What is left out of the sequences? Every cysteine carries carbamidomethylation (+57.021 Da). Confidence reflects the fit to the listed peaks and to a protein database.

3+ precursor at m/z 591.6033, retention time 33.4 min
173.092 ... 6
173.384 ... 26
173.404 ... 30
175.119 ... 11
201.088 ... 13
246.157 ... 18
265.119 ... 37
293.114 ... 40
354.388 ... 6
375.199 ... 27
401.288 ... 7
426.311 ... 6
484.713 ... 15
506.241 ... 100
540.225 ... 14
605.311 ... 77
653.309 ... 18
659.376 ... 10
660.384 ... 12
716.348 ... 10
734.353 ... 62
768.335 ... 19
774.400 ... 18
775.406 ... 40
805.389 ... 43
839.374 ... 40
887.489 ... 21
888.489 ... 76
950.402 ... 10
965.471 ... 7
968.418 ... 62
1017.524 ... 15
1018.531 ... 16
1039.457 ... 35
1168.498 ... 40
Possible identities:
- GMDHVIDAEAEVMEAR - very strong
Chemical formula: C72H117N21O27S2
Monoisotopic mass: 1771.7869 Da
Intensity explained: 63%
Cleavages seen: 11 of 15
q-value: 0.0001
Organism: Ferrimicrobium acidiphilum
Order taken from the database: G1-V5
Interpreted peaks:
173.092 ... 6 = int AE-CO
173.384 ... 26 = ?
173.404 ... 30 = ?
175.119 ... 11 = y_1
201.088 ... 13 = int AE
246.157 ... 18 = y_2
265.119 ... 37 = ?
293.114 ... 40 = ?
354.388 ... 6 = ?
375.199 ... 27 = y_3
401.288 ... 7 = ?
426.311 ... 6 = ?
484.713 ... 15 = b_9++
506.241 ... 100 = y_4
540.225 ... 14 = b_5
605.311 ... 77 = y_5
653.309 ... 18 = b_6
659.376 ... 10 = ?
660.384 ... 12 = ?
716.348 ... 10 = y_6-H2O
734.353 ... 62 = y_6
768.335 ... 19 = b_7
774.400 ... 18 = ?
775.406 ... 40 = ?
805.389 ... 43 = y_7
839.374 ... 40 = b_8
887.489 ... 21 = ?
888.489 ... 76 = ?
950.402 ... 10 = b_9-H2O
965.471 ... 7 = ?
968.418 ... 62 = b_9
1017.524 ... 15 = ?
1018.531 ... 16 = ?
1039.457 ... 35 = b_10
1168.498 ... 40 = b_11
Another precursor seems to contribute: YEIDEEILR (2+), giving b_2 = 293.114, y_3 = 401.288, y_5 = 659.376, y_6 = 774.400, y_7 = 887.489

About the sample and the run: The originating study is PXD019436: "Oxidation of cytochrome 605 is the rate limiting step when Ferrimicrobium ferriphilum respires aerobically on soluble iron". The sample was sourced from Ferrimicrobium acidiphilum DSM 19497. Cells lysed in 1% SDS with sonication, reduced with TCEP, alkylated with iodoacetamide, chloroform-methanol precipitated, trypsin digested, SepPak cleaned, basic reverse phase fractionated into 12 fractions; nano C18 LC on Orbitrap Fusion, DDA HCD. The sample: run type: fraction series; strain: DSM 19497; material: cells; fraction: basic reverse phase fraction 04. The protease used was trypsin. How were the spectra acquired? On Orbitrap Fusion, using HCD.